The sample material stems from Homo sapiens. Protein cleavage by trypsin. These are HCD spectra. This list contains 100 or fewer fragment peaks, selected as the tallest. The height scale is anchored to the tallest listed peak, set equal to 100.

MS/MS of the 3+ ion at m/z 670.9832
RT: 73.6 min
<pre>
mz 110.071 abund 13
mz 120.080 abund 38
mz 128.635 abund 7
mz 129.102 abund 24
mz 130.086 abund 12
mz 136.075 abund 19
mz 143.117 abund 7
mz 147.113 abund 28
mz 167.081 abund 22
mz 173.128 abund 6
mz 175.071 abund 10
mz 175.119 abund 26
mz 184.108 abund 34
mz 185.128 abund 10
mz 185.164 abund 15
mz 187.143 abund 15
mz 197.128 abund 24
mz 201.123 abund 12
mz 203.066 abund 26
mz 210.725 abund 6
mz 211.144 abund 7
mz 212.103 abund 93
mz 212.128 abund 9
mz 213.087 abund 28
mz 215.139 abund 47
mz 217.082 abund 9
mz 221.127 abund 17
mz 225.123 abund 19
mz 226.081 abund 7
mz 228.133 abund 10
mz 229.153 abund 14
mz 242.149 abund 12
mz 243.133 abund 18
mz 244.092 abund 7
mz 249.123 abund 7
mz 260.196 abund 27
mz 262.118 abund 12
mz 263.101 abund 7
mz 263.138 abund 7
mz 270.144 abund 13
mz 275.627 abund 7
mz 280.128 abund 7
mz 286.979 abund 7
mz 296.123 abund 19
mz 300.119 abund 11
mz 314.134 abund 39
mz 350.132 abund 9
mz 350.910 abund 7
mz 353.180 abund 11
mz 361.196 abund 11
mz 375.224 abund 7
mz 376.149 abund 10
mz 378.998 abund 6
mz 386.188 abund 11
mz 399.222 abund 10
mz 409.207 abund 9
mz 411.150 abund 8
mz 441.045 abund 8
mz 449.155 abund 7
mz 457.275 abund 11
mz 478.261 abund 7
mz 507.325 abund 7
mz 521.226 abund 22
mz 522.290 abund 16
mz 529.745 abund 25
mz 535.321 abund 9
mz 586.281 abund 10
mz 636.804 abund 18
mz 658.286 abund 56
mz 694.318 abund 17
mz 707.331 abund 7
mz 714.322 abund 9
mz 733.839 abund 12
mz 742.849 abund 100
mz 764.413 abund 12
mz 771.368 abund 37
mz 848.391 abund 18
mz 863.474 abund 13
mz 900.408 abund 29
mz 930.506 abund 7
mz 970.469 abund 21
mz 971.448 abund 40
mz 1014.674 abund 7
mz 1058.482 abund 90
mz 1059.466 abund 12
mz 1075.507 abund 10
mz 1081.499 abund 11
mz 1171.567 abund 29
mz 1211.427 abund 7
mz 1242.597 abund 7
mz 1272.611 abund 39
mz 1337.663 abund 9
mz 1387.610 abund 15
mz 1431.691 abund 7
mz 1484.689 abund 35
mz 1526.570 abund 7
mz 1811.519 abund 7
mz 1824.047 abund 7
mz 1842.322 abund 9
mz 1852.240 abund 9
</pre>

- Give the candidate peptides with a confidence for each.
  SDLPNPDTLSAELHC[Carbamidomethyl]WR - very strong, 99%

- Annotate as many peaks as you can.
  imm H 110.071, a2 175.071, y1 175.119, b2 203.066, int(PDT-H2O) 296.123, int(PDT) 314.134, y2 361.196, y5++ 386.188, y3 521.226, y8++ 529.745, y9++ 586.281, y10++ 636.804, y4 658.286, y11++ 694.318, y12-H2O++ 733.839, y12++ 742.849, y5 771.368, y14++ 848.391, y6 900.408, y7 971.448, y8 1058.482, y9 1171.567, y10 1272.611, y12 1484.689

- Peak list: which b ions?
  b2.

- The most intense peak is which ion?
  m/z 742.849 represents y12++, namely the last 12 residues (PDTLSAELHCWR), charge 2+.

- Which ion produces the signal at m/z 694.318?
  At m/z 694.318 the ion is y11++, which denotes the last 11 residues (DTLSAELHCWR), charge 2+.